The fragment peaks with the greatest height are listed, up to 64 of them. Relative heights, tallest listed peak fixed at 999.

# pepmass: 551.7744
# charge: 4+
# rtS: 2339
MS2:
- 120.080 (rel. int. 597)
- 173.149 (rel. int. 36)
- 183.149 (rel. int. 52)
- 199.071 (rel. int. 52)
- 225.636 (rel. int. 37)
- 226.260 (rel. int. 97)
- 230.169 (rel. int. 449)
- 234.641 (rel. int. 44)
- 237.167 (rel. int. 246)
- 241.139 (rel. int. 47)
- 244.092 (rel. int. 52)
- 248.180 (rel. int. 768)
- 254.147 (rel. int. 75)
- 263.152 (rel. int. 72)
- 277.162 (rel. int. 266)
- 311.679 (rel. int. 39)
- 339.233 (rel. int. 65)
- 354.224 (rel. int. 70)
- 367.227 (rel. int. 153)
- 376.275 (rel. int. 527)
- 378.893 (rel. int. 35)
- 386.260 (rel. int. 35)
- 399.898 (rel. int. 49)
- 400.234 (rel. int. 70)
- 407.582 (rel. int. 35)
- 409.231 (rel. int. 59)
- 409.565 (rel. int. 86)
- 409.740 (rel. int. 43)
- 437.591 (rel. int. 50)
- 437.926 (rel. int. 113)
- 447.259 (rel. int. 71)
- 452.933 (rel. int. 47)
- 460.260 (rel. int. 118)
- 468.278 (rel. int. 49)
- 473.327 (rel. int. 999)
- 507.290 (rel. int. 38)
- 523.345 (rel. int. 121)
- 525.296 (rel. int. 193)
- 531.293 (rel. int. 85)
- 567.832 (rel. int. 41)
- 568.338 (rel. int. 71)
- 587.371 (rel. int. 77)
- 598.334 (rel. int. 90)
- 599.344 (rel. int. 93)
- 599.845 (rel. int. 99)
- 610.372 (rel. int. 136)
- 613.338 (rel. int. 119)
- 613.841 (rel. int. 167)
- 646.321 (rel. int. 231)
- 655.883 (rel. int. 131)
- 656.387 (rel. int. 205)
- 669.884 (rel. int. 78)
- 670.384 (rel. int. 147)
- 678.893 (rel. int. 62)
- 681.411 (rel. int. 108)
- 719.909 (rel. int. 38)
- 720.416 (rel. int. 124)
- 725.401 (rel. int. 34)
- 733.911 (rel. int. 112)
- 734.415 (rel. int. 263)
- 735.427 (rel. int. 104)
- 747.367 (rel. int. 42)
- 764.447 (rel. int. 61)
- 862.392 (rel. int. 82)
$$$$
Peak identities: 376.275 [y1], 523.345 [y2], 610.372 [y3], 681.411 [y4], 460.260 [b2], 531.293 [b3], 646.321 [b4], 747.367 [b5], 862.392 [b6], 764.447 [y5-CH4SO], 120.080 [F immonium], 230.169 [cleaved tag]
Top candidate: (tmt)-ETADTDTADQVM(ox)ASFK(tmt) - almost certain
Modifications: a TMT 6/10/11-plex tag on the N-terminus, oxidation on M12 and a TMT 6/10/11-plex tag on K16 | Chemical formula: C87[13C]8H152N20[15N]2O35S | Precursor error: -1.6 ppm | Matched intensity: 29% | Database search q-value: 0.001 | Species: Homo sapiens | Neutral mass: 2203.068 Da | Residues whose order the peaks leave open: E1-T2, T7-M12

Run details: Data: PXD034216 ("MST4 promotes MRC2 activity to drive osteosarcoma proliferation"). Origin (species): Homo sapiens. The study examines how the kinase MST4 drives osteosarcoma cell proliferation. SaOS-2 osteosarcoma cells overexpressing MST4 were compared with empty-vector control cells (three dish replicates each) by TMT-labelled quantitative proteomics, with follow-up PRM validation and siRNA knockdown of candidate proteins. Experimental condition: strain: SaOS-2; material: osteosarcoma cells; tmt mix: MST4 overexpression and empty vector control, three replicates each. Cleavage enzyme: trypsin. Fragmentation was carried out by HCD, with Orbitrap Fusion as the instrument.